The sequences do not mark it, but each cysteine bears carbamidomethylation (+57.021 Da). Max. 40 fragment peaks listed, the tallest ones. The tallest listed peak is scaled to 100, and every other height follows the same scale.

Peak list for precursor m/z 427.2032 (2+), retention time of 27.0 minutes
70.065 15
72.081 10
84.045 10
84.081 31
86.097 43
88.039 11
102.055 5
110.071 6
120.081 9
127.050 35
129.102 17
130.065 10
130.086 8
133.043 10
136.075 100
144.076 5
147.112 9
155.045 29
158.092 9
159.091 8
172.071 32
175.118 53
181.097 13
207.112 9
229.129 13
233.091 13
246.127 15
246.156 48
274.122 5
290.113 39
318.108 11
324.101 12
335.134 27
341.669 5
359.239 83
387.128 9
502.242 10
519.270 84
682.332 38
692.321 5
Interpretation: GNYCIAR
Conf.: 99%
Stretches of unproven order: G1-N2
Fragment assignments: 86.10 imm. L/I, 133.04 imm. C(cam), 136.08 imm. Y, 144.08 a2, 155.05 b2-NH3, 158.09 y1-NH3, 172.07 b2, 175.12 y1, 229.13 y2-NH3, 246.13 internal CI-CO, 246.16 y2, 274.12 internal CI, 318.11 b3-NH3, 324.10 internal YC, 335.13 b3, 341.67 y5++, 359.24 y3, 502.24 y4-NH3, 519.27 y4, 682.33 y5

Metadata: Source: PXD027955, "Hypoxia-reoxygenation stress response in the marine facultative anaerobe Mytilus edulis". Material from Mytilus edulis was analysed. Conditions of this sample: material: digestive gland mitochondria; extract: phosphoprotein enrichment; treatment: normoxic control. The enzyme used for digestion was trypsin. Instrument for these spectra: Q Exactive.